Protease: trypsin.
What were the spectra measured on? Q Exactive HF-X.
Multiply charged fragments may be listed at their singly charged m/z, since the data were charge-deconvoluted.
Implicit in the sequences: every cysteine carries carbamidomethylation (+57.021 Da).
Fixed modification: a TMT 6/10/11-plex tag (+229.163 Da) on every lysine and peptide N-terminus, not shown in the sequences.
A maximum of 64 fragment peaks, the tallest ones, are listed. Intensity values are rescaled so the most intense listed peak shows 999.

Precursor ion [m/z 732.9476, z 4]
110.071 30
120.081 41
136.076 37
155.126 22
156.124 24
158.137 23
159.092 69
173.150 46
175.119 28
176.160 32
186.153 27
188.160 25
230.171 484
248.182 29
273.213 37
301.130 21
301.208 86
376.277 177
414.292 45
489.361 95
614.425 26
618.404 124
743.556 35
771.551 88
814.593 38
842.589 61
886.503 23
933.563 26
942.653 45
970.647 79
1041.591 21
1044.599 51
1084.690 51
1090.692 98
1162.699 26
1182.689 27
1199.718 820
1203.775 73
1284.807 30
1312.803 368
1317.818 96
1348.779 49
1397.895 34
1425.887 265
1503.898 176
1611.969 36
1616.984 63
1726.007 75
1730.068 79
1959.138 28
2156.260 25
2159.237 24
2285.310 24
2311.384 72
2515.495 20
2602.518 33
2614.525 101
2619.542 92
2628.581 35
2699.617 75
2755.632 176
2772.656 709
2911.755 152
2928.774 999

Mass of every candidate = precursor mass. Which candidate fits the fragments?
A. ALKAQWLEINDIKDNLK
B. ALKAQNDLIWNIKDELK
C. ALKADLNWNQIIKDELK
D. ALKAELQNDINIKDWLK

B fits best. Matched b and y ions per candidate: 10 for A, 24 for B, 13 for C and 8 for D.

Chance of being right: 99%
Annotated peaks:
| m/z | ion |
|---|---|
| 159.09 | immonium W |
| 230.17 | tag ion |
| 273.21 | a1 |
| 301.13 | internal WN |
| 301.21 | b1 |
| 376.28 | y1 |
| 414.29 | b2 |
| 489.36 | y2 |
| 618.40 | y3 |
| 743.56 | a3 |
| 771.55 | b3 |
| 814.59 | a4 |
| 842.59 | b4 |
| 942.65 | a5 |
| 970.65 | b5 |
| 1084.69 | b6 |
| 1090.69 | y5 |
| 1182.69 | b7-NH3 |
| 1199.72 | b7 |
| 1203.78 | y6 |
| 1284.81 | a8 |
| 1312.80 | b8 |
| 1317.82 | y7 |
| 1397.90 | a9 |
| 1425.89 | b9 |
| 1503.90 | y8 |
| 1611.97 | b10 |
| 1616.98 | y9 |
| 1726.01 | b11 |
| 1730.07 | y10 |
| 1959.14 | y12 |
| 2311.38 | b14 |
| 2515.50 | y15 |
| 2628.58 | y16 |
| 2928.77 | p |